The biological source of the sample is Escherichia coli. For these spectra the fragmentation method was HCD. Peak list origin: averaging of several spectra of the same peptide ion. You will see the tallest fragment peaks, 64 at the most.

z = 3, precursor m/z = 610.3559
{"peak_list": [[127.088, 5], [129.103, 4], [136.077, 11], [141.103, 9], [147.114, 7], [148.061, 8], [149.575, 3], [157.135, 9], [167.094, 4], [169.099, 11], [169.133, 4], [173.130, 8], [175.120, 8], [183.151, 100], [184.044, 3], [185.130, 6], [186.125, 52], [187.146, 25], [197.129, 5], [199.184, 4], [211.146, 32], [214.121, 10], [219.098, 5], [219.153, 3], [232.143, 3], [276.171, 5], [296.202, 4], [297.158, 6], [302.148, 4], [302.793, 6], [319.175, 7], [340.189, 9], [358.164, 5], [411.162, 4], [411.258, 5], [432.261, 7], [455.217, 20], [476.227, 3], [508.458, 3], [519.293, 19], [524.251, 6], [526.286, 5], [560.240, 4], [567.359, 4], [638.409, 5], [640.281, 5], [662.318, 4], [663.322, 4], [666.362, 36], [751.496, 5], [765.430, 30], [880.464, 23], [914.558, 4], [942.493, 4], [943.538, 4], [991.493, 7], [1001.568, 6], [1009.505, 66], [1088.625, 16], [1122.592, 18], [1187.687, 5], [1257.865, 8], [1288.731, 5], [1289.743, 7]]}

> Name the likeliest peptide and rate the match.
NVTIITVSSYIAH(cam)LLK
Reliability: 99%

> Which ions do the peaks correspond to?
y1: 147.114
y3²⁺: 187.146
y4: 567.359
y5: 638.409
y6: 751.496
y7: 914.558
y8: 1001.568
y9: 1088.625
y10: 1187.687
y11: 1288.731
b2: 214.121
y1-H2O: 129.103
b3-H2O: 297.158
a2: 186.125
imm Y: 136.077
y11 M+1: 1289.743